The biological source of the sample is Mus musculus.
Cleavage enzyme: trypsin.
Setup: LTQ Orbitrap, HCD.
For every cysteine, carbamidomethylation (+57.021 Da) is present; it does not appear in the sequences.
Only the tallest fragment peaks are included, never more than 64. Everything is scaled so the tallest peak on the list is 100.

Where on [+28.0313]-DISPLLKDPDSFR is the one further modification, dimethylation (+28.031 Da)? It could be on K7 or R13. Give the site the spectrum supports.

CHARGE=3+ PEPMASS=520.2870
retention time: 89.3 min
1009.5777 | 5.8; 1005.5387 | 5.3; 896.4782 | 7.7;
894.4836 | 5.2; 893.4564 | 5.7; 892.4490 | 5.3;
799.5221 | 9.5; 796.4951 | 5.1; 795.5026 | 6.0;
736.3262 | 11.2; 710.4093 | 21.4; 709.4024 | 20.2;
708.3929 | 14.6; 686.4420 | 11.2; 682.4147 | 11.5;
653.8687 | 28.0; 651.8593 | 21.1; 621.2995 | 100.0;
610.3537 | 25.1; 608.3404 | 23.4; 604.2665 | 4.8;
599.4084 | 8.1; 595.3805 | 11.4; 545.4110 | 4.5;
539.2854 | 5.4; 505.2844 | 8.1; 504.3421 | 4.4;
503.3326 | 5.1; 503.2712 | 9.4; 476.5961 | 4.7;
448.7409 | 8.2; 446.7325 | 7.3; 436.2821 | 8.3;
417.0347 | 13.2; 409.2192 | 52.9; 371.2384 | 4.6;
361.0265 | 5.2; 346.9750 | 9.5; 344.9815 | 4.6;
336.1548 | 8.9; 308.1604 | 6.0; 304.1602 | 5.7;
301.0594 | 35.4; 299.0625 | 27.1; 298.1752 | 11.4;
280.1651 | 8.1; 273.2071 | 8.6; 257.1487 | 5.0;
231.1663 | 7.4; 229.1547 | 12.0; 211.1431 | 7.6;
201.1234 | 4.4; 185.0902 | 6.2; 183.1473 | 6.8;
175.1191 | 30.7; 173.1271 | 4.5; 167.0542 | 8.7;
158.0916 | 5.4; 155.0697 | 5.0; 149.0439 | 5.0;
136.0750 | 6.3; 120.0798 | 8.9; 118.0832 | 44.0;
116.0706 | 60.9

Assigned site K7: [+28.0313]-DISPLLK[+28.0313]DPDSFR. K7, not R13, is consistent with y1 at 175.1191, y3 at 409.2192 and y5 at 621.2995.

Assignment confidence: very likely
Interpreted peaks:
- a1, 116.07
- imm(F), 120.08
- y1-NH3, 158.09
- IS-CO internal, 173.13
- y1, 175.12
- PL-CO internal, 183.15
- SP internal, 185.09
- IS internal, 201.12
- PL internal, 211.14
- a2, 229.15
- b2, 257.15
- ISP-H2O internal, 280.17
- ISP internal, 298.18
- y3, 409.22
- y7 2+, 446.73
- y8 2+, 503.27
- PLLK[+28.0313]D internal, 595.38
- y5-NH3, 604.27
- y10 2+, 608.34
- y5, 621.30
- y11 2+, 651.86
- y12 2+, 708.39
- y6, 736.33
- y7, 892.45
- y7 iso1, 893.46
- y8, 1005.54